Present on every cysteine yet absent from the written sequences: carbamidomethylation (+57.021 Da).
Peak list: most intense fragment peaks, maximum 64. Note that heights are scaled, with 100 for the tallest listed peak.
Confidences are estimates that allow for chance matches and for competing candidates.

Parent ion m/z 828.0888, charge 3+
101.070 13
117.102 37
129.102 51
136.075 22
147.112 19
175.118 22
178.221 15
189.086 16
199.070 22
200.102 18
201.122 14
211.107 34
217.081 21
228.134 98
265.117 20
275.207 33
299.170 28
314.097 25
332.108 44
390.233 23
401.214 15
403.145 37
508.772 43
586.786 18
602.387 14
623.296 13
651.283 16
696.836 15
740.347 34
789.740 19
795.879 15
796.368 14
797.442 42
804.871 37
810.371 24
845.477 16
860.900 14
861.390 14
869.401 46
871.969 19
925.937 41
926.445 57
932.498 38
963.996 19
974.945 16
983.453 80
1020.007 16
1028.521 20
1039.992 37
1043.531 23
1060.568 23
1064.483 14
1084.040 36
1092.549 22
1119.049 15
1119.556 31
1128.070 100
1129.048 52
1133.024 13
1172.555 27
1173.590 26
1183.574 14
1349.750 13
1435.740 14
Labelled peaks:
ion	m/z
y_1+	147.112
y_2+	275.207
y_3+	390.233
y_5+	602.387
y_7+	845.477
y_8+	932.498
y_9+	1060.568
y_18++	963.996
y_19++	1028.521
y_20++	1092.549
y_21++	1128.070
b_2+	228.134
b_3+	299.170
y_1-H2O+	129.102
y_9-NH3+	1043.531
y_19-NH3++	1020.007
y_20-NH3++	1084.040
y_21-H2O++	1119.049
y_21-NH3++	1119.556
y_22-NH3++	1183.574
b_2-NH3+	211.107
b_8-NH3+	861.390
imm(Q)	101.070
Match: VQAQENAHGLSSSLQSNELVDKK, 99%
Molecular formula: C103H172N32O39 | Mass error: -0.6 ppm | Bonds covered: 11 of 22 | Precursor neutral mass: 2481.245 Da

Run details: Conditions of this sample: run type: standard. The peptide ions were fragmented by HCD. No biological sample was used; the peptides were synthesised.